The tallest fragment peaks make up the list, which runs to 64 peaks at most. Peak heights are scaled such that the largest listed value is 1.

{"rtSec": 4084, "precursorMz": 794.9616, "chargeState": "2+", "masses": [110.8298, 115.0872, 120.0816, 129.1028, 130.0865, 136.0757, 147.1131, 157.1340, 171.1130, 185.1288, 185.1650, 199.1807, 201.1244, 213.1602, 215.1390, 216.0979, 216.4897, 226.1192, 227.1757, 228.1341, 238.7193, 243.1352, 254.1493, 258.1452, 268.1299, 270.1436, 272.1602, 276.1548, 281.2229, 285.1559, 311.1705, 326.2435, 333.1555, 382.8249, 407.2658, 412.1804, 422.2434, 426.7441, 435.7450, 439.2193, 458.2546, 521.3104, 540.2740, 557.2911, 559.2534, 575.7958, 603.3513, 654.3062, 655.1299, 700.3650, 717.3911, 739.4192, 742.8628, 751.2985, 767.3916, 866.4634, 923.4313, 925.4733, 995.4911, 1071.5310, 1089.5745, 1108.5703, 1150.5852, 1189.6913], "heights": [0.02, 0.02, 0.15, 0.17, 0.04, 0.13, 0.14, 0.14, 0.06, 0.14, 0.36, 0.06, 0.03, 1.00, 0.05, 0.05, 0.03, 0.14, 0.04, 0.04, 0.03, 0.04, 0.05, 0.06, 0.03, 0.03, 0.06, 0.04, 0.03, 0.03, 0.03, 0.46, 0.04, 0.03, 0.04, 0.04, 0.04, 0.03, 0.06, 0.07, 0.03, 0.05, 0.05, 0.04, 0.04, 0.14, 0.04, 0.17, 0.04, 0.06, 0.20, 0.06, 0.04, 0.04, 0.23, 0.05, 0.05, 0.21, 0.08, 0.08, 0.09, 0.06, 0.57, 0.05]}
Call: IVLLPQGEFANFLK - 99%
Formula: C77H121N17O19
Identified fragments: 147.1131 y1 +K | 407.2658 y3 +FL | 521.3104 y4 +N | 739.4192 y6 +FA | 925.4733 y8 +GE | 1150.5852 y10 +PQ | 575.7958 y10^2 | 213.1602 b2 +IV | 326.2435 b3 +L | 129.1028 y1-18 | 130.0865 y1-17 | 185.1650 a2 | 199.1807 internal-LL-28 | 226.1192 internal-PQ | 227.1757 internal-LL | 333.1555 internal-FAN | 412.1804 internal-PQGE | 559.2534 internal-PQGEF | 120.0816 imm. F
Apparently also in the isolation window: KFDIVNPTSSLALEVLNTYEK/3 at m/z 794.43, with 276.1548 y2 | 439.2193 y3 | 603.3513 b5 | 654.3062 y5 | 717.3911 b6 | 767.3916 y6 | 866.4634 y7

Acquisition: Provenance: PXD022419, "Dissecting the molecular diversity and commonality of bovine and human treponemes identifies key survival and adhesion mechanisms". Cleaved with trypsin. These spectra were measured on Q Exactive.